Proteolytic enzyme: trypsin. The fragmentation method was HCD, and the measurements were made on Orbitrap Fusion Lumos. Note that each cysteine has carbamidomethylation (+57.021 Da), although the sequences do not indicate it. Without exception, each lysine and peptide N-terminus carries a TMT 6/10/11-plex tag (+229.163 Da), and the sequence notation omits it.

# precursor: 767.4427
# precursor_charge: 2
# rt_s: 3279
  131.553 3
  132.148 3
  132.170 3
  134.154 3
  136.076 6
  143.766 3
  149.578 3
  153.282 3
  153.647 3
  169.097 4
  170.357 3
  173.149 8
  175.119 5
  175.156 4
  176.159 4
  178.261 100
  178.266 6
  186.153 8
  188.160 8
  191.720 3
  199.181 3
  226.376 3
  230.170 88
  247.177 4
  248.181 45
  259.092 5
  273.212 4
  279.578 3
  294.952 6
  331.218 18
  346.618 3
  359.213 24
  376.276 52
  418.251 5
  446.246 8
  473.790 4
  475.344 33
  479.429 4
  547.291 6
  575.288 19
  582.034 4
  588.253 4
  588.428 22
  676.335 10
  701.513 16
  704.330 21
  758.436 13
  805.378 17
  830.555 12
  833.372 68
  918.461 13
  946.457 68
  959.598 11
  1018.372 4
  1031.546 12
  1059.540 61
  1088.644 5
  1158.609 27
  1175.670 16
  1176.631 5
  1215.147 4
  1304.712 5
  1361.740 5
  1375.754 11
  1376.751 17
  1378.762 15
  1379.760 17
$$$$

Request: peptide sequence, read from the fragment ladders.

The uncharged mass of the precursor at m/z 767.4427 (2+) is 1532.871 Da.

Stepping through the y ions from the C-terminus, beginning from water plus a proton (19.018):
y1 376.276: +357.258 = K(+229.16)
y2 475.344: +99.068 = V
y3 588.428: +113.084 = L/I
y4 701.513: +113.085 = L/I
y5 830.555: +129.042 = E
y6 959.598: +129.043 = E
y7 1088.644: +129.046 = E
y8 1175.670: +87.026 = S
Taking the last y ion from MH+ leaves 358.21 = E with the terminal +229.16

From the N-terminus, the b series, with one proton (1.007) as its origin:
b1 359.213: +358.206 = E with the terminal +229.16
b2 446.246: +87.033 = S
b3 575.288: +129.042 = E
b4 704.330: +129.042 = E
b5 833.372: +129.042 = E
b6 946.457: +113.085 = L/I
b7 1059.540: +113.083 = L/I
b8 1158.609: +99.069 = V
From the last b ion up to MH+ less water: 357.26 = K(+229.16)

Answer: the peptide is ESEEELLVK, with calculated mass 1532.870 Da. Note that the steps do not separate L from I.

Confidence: high, 99%
Annotated peaks: 230.170 is tag ion, 259.092 is internal EE, 331.218 is a1, 359.213 is b1, 376.276 is y1, 418.251 is a2, 446.246 is b2, 475.344 is y2, 547.291 is a3, 575.288 is b3, 588.428 is y3, 676.335 is a4, 701.513 is y4, 704.330 is b4, 758.436 is precursor-H2O++, 805.378 is a5, 830.555 is y5, 833.372 is b5, 918.461 is a6, 946.457 is b6, 959.598 is y6, 1031.546 is a7, 1059.540 is b7, 1088.644 is y7, 1158.609 is b8, 1175.670 is y8